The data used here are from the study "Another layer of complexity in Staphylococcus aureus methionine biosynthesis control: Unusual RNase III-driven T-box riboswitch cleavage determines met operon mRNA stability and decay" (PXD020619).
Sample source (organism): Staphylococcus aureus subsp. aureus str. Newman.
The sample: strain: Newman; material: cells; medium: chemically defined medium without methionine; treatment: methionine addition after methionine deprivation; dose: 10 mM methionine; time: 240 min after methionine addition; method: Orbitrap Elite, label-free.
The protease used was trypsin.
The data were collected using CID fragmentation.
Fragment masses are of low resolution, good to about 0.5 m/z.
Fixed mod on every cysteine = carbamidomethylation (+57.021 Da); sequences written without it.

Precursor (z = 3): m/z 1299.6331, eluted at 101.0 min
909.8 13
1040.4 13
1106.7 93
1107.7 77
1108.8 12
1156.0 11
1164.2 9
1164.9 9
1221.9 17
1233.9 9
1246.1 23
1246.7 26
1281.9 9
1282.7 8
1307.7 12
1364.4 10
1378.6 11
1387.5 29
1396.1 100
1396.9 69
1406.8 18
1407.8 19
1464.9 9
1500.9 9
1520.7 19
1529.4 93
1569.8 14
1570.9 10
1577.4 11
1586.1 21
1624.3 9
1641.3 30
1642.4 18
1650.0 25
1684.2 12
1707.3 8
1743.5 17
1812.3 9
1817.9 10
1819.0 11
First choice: AKNVADQIGATTHVGN[Deamidated]VLSSDTFYNADPTFNDAWKK
Posterior probability: 0.45
Other candidates: AKNVADQIGATTHVGNVLSSDTFYN[Deamidated]ADPTFNDAWKK (prob. 0.30)
Localization is not certain.
Measured neutral mass: 3895.877 Da
Assignments (first sequence):
y9: 1106.7
y10: 1221.9
y13: 1569.8
y15: 1817.9
y24 2+: 1364.4
y27 2+: 1500.9
y28 2+: 1529.4
y29 2+: 1586.1
y30 2+: 1650.0
y31 2+: 1707.3
b13: 1307.7
b23 2+: 1164.9
b27 2+: 1396.1
b34 2+: 1812.3
y22 2+ or b24 2+: 1246.1
y12 or b14: 1406.8
y9 isotope: 1107.7
y13 isotope: 1570.9
y15 isotope: 1819.0